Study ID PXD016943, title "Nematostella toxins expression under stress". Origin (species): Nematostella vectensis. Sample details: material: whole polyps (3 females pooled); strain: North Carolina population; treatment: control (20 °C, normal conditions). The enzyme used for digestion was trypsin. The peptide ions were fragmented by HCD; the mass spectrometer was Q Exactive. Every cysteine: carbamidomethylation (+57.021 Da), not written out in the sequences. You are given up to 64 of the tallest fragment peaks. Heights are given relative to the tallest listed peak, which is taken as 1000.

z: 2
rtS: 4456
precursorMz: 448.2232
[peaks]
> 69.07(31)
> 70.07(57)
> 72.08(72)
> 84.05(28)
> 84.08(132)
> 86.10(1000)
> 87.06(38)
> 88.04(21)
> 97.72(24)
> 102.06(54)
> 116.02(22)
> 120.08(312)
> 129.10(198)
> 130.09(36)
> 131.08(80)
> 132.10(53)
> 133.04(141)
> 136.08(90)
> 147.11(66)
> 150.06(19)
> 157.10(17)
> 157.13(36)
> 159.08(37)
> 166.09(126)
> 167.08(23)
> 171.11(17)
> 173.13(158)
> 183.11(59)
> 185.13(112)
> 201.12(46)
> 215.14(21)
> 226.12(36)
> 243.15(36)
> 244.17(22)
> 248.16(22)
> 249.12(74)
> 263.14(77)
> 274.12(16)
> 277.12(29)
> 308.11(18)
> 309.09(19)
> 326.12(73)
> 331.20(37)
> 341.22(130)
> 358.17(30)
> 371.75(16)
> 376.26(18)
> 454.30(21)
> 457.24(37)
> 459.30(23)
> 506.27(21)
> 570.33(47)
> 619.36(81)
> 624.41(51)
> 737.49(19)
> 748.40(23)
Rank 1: NKDVLCF (prob. 70%) or anything else (prob. 30%)
Peak identities: 86.10 Imm-L/I, 120.08 Imm-F, 133.04 Imm-C(cam), 84.08 Imm-K-NH3, 166.09 y1, 326.12 y2, 72.08 Imm-V, 570.33 b5, 87.06 a1, 457.24 b4, 243.15 b2, 226.12 b2-NH3, 358.17 b3, 88.04 Imm-D, 308.11 y2-H2O, 274.12 internal LC